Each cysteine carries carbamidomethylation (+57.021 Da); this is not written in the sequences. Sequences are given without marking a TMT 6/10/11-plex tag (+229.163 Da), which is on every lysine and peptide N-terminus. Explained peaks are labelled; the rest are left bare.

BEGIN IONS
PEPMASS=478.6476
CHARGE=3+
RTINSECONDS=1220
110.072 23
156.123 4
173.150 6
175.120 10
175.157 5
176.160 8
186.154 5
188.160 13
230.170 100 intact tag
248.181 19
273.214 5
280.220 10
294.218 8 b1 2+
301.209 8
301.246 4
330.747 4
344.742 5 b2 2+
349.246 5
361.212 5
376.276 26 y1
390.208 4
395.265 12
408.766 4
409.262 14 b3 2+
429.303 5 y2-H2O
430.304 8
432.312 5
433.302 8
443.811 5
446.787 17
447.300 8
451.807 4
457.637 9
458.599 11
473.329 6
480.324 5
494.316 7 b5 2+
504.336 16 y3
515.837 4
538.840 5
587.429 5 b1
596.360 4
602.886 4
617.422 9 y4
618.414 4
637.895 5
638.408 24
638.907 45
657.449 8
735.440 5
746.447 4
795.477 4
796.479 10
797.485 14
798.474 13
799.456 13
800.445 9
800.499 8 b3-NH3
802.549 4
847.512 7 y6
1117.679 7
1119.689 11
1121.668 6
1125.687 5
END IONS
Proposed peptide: KTELGAK
Match confidence: 0.99
Mods: only the fixed ones
Elemental formula: C56[13C]12H119N12[15N]3O17
Calculated monoisotopic mass: 1432.9222 Da
Error: -0.9 ppm
Matched intensity: 32%
Backbone bonds with an ion: 6 of 6
Protein match: Eukaryotic translation initiation factor 3 subunit A (EIF3A, Q14152)
Precursor neutral mass: 1432.921 Da
Residues whose order the peaks leave open: none

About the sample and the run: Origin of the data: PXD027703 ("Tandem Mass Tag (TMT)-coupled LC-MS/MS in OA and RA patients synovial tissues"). Material from Homo sapiens was analysed. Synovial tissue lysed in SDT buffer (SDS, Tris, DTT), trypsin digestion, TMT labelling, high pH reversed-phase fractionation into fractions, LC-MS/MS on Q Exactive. Sample conditions: run type: fraction series; material: synovial tissue; mixed groups: rheumatoid arthritis pools and osteoarthritis pools; extract: high pH reversed-phase peptide fraction. Protein digestion was performed with trypsin. Note that the data were acquired on Q Exactive with HCD fragmentation.